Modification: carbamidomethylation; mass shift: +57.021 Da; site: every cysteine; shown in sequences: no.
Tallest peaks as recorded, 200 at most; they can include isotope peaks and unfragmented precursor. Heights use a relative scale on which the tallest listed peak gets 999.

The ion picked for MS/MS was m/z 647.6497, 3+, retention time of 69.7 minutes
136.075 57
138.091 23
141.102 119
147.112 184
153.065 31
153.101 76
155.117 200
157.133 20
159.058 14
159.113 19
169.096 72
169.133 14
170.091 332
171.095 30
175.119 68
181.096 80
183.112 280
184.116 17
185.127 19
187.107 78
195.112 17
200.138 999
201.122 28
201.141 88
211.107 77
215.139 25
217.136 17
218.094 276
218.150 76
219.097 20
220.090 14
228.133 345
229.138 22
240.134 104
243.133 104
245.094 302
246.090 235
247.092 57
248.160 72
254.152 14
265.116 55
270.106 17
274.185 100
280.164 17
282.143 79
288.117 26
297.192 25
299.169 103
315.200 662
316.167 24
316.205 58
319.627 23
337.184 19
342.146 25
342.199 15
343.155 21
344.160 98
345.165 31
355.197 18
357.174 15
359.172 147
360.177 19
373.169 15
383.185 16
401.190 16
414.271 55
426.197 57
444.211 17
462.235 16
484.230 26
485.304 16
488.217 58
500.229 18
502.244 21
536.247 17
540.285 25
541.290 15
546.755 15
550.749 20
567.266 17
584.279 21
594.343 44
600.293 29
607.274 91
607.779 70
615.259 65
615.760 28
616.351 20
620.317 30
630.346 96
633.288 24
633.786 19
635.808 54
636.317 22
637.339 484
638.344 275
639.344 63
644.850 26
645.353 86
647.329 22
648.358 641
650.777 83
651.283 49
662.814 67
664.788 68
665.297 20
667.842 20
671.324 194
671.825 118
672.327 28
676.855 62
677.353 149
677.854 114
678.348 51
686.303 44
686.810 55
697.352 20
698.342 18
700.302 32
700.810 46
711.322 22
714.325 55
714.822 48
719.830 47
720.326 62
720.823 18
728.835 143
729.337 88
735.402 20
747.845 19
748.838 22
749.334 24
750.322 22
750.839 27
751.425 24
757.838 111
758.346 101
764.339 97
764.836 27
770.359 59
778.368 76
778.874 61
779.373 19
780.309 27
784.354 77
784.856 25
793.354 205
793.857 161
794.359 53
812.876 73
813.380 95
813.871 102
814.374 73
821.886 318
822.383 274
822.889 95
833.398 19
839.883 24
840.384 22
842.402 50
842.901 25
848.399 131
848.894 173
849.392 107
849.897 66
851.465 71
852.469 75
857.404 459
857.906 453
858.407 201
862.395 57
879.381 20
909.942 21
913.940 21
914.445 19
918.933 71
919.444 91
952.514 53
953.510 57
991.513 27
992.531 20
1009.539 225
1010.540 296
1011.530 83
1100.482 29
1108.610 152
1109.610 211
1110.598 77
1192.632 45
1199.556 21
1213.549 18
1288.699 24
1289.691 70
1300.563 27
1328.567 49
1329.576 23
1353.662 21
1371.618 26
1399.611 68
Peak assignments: none
Ranked matches: unidentified
Measured neutral mass: 1939.927 Da

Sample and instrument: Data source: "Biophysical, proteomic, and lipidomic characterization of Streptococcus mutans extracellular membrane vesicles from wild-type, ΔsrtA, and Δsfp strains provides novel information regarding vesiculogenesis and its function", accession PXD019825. Sample source (organism): Streptococcus mutans serotype C. Experimental condition: material: cytoplasmic membrane; medium: Terleckyj defined medium; genotype: srtA deletion. Enzyme: trypsin. Acquisition was done on Q Exactive HF.